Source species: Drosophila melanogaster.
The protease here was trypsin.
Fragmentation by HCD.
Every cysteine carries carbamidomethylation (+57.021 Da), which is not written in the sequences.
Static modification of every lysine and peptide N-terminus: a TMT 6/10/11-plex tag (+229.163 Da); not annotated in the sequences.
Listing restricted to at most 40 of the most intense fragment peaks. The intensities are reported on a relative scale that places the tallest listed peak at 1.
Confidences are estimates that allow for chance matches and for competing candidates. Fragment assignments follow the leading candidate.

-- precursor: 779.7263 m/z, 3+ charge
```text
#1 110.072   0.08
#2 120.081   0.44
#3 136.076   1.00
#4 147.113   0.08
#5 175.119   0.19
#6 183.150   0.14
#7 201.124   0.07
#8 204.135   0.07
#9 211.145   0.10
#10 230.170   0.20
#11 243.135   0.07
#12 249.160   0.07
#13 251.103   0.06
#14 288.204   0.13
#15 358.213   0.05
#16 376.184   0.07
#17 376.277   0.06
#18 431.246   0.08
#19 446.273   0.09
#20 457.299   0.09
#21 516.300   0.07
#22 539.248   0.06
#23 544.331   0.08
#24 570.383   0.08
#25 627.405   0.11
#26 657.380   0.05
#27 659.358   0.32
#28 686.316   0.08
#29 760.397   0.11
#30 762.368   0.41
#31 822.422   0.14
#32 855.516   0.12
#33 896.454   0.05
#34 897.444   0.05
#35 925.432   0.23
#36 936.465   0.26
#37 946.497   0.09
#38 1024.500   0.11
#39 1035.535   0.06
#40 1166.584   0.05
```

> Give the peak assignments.
* 120.081 = imm. F
* 136.076 = imm. Y
* 175.119 = y1
* 201.124 = int IS
* 230.170 = cleaved tag
* 251.103 = int YS
* 446.273 = y4
* 516.300 = b3
* 760.397 = y7
* 762.368 = b5
* 925.432 = b6
* 946.497 = y9
* 1024.500 = b7
* 1166.584 = y11

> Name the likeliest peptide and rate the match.
SQAMDYVFGYSVAQDISAR (90%)

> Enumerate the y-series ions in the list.
y1, y4, y7, y9 and y11.

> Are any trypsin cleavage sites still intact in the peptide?
The peptide contains none.